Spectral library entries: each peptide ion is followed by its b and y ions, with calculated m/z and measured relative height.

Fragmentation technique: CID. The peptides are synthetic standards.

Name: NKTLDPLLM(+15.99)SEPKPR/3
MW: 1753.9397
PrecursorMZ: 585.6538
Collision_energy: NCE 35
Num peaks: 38
175.119 4 y1
200.637 6 y3^2
229.142 6 b4^2
243.145 7 b2
249.163 16 y4^2
272.172 14 y2
286.656 4 b5^2
313.685 5 y5^2
335.182 2 b6^2
344.193 24 b3
357.201 11 y6^2
391.724 5 b7^2
400.267 8 y3
430.718 14 y7^2
448.266 13 b8^2
457.277 31 b4
487.260 25 y8^2
497.319 70 y4
521.784 16 b9^2
543.802 13 y9^2
572.304 53 b5
592.329 72 y10^2
626.362 8 y5
629.821 11 b11^2
649.842 70 y11^2
669.357 10 b6
678.347 6 b12^2
706.384 100 y12^2
713.394 30 y6
742.395 5 b13^2
756.908 52 y13^2
782.441 24 b7
820.956 16 y14^2
860.429 22 y7
895.525 14 b8
973.514 7 y8
1042.560 4 b9
1258.635 2 b11

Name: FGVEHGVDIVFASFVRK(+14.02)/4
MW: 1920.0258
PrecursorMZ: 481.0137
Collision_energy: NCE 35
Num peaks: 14
205.097 3 b2
285.637 2 b5^2
361.221 2 y6^2
421.196 1 b8^2
434.756 9 y7^2
496.949 8 y13^3
539.963 6 y14^3
540.832 4 y9^2
572.986 32 y15^3
591.993 100 y16^3
598.345 11 y10^2
647.880 2 y11^2
676.390 10 y12^2
744.920 3 y13^2

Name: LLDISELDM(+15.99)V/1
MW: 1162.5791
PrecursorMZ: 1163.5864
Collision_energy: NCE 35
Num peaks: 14
342.202 5 b3
380.149 9 y3
455.286 6 b4
493.233 10 y4
542.318 10 b5
622.275 20 y5
671.361 76 b6
709.307 61 y6
784.445 96 b7
822.391 19 y7
899.472 100 b8
937.418 23 y8
1046.507 89 b9
1050.502 4 y9

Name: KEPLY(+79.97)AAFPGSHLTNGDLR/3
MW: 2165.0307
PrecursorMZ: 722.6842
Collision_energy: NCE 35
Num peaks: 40
258.145 4 b2
288.203 100 y2
427.196 1 b7^2
460.251 6 y4
463.246 6 y8^2
468.282 3 b4
500.731 1 b8^2
506.762 3 y9^2
535.273 3 y10^2
574.294 14 y5
577.768 1 b10^2
583.799 90 y11^2
621.284 3 b11^2
657.333 14 y12^2
675.342 49 y6
689.813 34 b12^2
692.852 11 y13^2
711.311 15 b5
728.371 6 y14^2
746.355 15 b13^2
782.348 7 b6
788.426 28 y7
796.879 3 b14^2
849.885 10 y15^2
853.386 13 b7
882.411 6 b16^2
906.427 13 y16^2
925.485 7 y8
939.925 75 b17^2
954.954 79 y17^2
996.467 4 b18^2
1000.454 49 b8
1012.517 3 y9
1019.475 13 y18^2
1069.538 6 y10
1097.507 3 b9
1154.528 3 b10
1166.591 27 y11
1241.560 4 b11
1313.660 3 y12

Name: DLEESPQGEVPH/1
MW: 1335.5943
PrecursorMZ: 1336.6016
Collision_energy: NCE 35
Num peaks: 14
481.241 4 y4
538.262 7 y5
574.235 3 b5
666.321 2 y6
763.373 34 y7
799.347 4 b7
850.405 26 y8
856.368 9 b8
979.448 13 y9
985.411 38 b9
1084.479 100 b10
1108.491 6 y10
1181.532 6 b11
1221.575 45 y11

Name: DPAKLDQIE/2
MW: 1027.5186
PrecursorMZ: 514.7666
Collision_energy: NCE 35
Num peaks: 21
148.060 9 y1
213.087 6 b2
261.145 22 y2
284.124 10 b3
320.669 1 b6^2
373.208 2 y6^2
384.698 18 b7^2
389.203 7 y3
408.727 4 y7^2
412.219 20 b4
441.240 47 b8^2
457.253 13 y8^2
504.230 13 y4
525.303 12 b5
617.314 16 y5
640.330 22 b6
745.409 12 y6
768.389 90 b7
816.446 10 y7
881.473 100 b8
913.499 1 y8

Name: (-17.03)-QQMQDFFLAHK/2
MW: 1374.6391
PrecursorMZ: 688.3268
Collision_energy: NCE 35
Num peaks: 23
240.098 18 b2
284.172 17 y2
308.184 1 y5^2
355.209 33 y3
371.138 25 b3
381.719 1 y6^2
439.232 2 y7^2
468.293 45 y4
499.197 11 b4
503.261 13 y8^2
568.781 34 y9^2
614.224 85 b5
615.361 95 y5
632.811 5 y10^2
761.292 51 b6
762.430 100 y6
877.457 83 y7
908.361 33 b7
1005.515 27 y8
1021.445 12 b8
1092.482 4 b9
1136.556 7 y9
1229.541 26 b10